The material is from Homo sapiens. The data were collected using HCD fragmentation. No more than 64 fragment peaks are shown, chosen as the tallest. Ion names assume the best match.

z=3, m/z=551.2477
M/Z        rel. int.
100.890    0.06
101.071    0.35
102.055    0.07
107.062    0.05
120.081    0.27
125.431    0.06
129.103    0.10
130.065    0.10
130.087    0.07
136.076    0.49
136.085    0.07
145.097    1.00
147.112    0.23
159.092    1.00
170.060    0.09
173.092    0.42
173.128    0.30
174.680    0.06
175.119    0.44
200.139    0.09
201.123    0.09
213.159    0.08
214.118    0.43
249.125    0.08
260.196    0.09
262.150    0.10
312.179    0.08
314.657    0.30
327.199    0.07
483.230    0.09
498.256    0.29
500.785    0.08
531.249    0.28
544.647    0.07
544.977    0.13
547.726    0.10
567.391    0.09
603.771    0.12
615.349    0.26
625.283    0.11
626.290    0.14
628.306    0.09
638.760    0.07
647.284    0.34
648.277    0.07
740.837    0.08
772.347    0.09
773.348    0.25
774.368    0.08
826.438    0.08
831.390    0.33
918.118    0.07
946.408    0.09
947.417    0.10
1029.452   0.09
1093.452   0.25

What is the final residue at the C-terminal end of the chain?
Arginine, R.

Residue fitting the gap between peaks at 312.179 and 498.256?
The interval measures 186.077 and matches tryptophan (W), residue mass 186.079.

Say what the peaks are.
ion	m/z
imm(E)	102.055
imm(F)	120.081
a2	145.097
imm(W)	159.092
b2	173.092
int SL-CO	173.128
y1	175.119
int SL	201.123
y2	312.179
y3	498.256
y9++	603.771
y10++	647.284
y5	774.368
y6	831.390
y7	946.408
y7 13C	947.417
y8-CH4SO	1029.452
y8	1093.452

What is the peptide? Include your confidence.
1. TAWSLM(+15.99)DGFEWHR (99%)